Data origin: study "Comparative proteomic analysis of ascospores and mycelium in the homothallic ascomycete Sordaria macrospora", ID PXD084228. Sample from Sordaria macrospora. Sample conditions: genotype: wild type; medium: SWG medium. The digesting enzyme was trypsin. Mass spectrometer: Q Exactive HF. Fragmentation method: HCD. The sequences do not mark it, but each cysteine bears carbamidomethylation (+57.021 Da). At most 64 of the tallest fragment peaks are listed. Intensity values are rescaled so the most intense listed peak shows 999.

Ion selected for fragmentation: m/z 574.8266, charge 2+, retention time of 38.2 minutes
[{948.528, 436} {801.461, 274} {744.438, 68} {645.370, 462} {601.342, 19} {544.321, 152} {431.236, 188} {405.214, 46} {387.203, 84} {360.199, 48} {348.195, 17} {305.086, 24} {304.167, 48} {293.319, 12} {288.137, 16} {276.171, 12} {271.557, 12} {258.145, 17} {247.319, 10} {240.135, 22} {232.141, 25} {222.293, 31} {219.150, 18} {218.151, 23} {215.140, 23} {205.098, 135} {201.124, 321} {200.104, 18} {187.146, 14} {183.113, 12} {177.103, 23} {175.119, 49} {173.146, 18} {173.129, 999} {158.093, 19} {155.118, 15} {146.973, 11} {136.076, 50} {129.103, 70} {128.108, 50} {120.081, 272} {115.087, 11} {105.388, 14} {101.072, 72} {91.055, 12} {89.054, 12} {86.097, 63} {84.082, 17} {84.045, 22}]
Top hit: TVFGVTLAQGR
Reliability: confident
Modified residues: none; Precursor error: +3.2 ppm; Bond coverage: 9 of 10; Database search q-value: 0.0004; Observed mass: 1147.639 Da
Explained peaks:
* 84.045 = Imm-Q-NH3
* 86.097 = Imm-L/I
* 101.072 = Imm-Q
* 120.081 = Imm-F
* 158.093 = y1-NH3
* 173.129 = a2
* 175.119 = y1
* 177.103 = internal-FG-CO
* 183.113 = b2-H2O
* 187.146 = internal-TL-CO
* 200.104 = internal-AQ
* 201.124 = b2
* 205.098 = internal-FG
* 215.140 = internal-TL
* 232.141 = y2
* 240.135 = internal-GVT-H2O
* 258.145 = internal-GVT
* 304.167 = internal-VFG
* 348.195 = b3
* 360.199 = y3
* 387.203 = b4-H2O
* 405.214 = b4
* 431.236 = y4
* 544.321 = y5
* 645.370 = y6
* 744.438 = y7
* 801.461 = y8
* 948.528 = y9